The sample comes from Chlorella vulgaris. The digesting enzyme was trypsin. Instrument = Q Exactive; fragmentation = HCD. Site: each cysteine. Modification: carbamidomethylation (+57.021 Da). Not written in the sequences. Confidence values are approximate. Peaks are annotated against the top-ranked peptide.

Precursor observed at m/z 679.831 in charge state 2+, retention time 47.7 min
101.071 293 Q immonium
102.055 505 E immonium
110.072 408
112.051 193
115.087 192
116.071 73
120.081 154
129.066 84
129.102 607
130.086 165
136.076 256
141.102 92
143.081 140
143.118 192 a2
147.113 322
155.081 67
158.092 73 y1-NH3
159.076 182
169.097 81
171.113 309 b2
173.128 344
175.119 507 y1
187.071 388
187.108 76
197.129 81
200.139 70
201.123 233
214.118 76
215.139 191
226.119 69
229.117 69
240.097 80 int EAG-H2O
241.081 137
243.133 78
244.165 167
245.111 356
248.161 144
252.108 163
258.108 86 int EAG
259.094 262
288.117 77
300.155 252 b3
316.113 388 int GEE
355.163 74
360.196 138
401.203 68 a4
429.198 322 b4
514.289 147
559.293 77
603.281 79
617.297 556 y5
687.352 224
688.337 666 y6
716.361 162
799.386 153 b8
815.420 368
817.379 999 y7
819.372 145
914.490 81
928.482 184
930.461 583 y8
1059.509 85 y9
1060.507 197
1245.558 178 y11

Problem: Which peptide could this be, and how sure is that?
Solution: LGEEIEAGEQQR
How sure: 0.99

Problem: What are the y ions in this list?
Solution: y1, y5, y6, y7, y8, y9 and y11.

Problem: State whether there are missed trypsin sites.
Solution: None were missed.

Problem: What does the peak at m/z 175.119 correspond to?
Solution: Identity of m/z 175.119: y1 - the last residue (R), charge 1+.

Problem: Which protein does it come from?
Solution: Peptidase M16C associated domain-containing protein (D9Q98_003788, A0A9D4TQU2), residues 555 to 566.